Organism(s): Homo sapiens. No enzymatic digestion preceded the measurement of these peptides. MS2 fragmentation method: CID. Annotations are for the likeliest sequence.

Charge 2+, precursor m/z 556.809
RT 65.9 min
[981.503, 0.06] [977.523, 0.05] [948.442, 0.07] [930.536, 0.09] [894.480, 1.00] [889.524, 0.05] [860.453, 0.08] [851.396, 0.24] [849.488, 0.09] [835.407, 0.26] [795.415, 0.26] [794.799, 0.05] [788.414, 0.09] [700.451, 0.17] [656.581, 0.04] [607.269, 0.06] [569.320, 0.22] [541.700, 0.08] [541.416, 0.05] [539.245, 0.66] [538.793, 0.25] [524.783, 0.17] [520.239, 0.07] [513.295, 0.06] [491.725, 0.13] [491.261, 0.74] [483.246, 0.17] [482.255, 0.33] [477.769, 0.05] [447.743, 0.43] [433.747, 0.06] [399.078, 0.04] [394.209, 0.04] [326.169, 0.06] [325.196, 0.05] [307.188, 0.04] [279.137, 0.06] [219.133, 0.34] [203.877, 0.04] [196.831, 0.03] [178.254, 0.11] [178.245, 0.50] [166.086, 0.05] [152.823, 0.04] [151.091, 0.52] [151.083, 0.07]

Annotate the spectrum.
  219.133 y2
  788.414 y7
  325.196 b3
  569.320 b5
  795.415 b7
  894.480 b8
  447.743 b8++
  981.503 b9
  491.261 b9++
  307.188 b3-H2O
  482.255 b9-H2O++
  326.169 int(PEV)

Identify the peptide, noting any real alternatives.
APRPFPEVSL - 99%

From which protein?
WD repeat-containing protein 90 (WDR90, Q96KV7), residues 287 to 296.

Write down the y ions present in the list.
y2 and y7.